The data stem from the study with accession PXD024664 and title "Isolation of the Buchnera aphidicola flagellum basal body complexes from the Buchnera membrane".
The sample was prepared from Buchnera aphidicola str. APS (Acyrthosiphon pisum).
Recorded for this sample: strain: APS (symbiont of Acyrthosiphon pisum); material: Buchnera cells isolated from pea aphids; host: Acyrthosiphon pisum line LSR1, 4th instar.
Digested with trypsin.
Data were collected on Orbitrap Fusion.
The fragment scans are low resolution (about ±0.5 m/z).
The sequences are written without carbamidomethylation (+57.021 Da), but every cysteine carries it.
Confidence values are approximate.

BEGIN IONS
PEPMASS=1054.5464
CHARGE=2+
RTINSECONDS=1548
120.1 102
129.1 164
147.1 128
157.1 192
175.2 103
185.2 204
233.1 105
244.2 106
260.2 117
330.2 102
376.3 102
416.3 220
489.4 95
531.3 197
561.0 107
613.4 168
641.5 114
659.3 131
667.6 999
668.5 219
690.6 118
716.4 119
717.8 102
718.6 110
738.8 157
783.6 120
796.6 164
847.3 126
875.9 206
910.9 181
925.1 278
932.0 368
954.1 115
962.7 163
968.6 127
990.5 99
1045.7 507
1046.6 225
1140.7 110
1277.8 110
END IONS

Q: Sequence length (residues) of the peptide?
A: Number of residues: 21.

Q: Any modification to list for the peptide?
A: None.

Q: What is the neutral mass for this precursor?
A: (m/z − 1.00728) × 2 = 2107.078 Da.

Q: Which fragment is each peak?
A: immonium F 120.1, y1-H2O+ 129.1, y1+ 147.1, a2+ 157.1, b2+ 185.2, y2+ 260.2, y4+ 416.3, y5+ 531.3, b7+ 613.4, y6+ 659.3, y7+ 796.6, b19++ 925.1, y19++ 962.7, b10+ 968.6, parent-H2O++ 1045.7, y11+ 1140.7, y12+ 1277.8

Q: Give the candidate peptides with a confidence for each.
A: AIVGSNAFAHSSGIHQDGVLK
Chance of being right: 0.99

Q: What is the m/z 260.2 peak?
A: m/z 260.2 corresponds to y2+, i.e. the last 2 residues (LK), charge 1+.